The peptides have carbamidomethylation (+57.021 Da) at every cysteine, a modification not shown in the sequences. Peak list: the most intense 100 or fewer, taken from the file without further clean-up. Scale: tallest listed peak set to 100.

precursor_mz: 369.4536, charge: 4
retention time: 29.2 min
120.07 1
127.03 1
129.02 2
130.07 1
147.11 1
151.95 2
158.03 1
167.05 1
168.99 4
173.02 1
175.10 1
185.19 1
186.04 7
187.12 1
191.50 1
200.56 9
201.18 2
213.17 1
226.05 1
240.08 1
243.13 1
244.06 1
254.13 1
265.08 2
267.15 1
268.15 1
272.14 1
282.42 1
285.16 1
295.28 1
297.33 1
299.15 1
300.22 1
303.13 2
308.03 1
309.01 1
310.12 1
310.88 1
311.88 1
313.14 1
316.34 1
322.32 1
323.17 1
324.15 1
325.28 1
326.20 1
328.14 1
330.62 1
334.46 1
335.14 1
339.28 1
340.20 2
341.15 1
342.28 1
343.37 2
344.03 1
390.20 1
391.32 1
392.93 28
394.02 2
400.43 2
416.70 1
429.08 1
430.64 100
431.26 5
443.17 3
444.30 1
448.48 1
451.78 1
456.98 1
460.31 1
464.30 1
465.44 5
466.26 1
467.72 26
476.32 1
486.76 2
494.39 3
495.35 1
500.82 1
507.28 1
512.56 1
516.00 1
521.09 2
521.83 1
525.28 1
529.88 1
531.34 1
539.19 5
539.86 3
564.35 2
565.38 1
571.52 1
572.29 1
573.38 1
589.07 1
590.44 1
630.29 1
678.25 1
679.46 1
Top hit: GQIVFMNREPKR
Posterior probability: 99%
Mods: none; Intensity explained: 65%; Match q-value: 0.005; Neutral mass: 1473.785 Da; Residues the ladder does not order: G1-Q2, F5-E9, P10-R12
Labelled peaks: 168.99 b2-NH3 | 186.04 b2 | 200.56 y3^2 | 392.93 y9^3 | 430.64 y10^3 | 467.72 y11-NH3^3 or y11-H2O^3 | 539.19 y8^2

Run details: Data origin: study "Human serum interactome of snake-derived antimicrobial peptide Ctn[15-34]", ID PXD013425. The sample was prepared from Homo sapiens. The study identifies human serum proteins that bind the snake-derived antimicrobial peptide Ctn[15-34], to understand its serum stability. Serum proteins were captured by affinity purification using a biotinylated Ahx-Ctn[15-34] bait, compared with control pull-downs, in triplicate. The proteins had been digested by trypsin. Instrument: LTQ Orbitrap Velos; fragmentation: CID. Fragment tolerance: 0.5 m/z.